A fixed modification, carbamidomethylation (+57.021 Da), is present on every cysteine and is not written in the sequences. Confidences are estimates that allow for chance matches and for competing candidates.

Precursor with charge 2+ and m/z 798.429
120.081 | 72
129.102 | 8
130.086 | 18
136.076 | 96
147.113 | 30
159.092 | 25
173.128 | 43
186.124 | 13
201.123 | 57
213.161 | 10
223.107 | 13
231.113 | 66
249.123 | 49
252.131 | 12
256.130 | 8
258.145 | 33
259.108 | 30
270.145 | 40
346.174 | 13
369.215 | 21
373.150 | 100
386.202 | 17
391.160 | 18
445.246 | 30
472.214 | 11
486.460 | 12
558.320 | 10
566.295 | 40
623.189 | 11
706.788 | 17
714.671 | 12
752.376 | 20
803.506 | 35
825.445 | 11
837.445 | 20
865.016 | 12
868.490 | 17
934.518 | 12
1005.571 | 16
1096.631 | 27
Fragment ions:
y1	147.113
y7	803.506
y9	1005.571
b3	391.160
y1-H2O	129.102
y1-NH3	130.086
b2-H2O	259.108
b3-H2O	373.150
b4-H2O	472.214
a2	249.123
PTF internal	346.174
NVTA internal	386.202
PTFV internal	445.246
immonium F	120.081
Leading candidate: EFNVTAMPTFVLVK
Reliability: fairly high
PTMs: none
Bond coverage: 4 of 13
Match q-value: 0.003
Precursor neutral mass: 1594.843 Da
Order taken from the database: E1-N3, V4-T5, A6-M7, P8-V13

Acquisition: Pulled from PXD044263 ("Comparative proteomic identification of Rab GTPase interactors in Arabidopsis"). The sample originates from Arabidopsis thaliana. Recorded for this sample: strain: Col-0; material: roots; treatment: naphthyl acetic acid; dose: 5 µM; time: 3 days after treatment (17 days growth); medium: 0.3x Murashige and Skoog, 1% sucrose, liquid; extract: anti-GFP co-immunoprecipitation of crosslinked microsomes. enzyme=trypsin. Run on Q Exactive.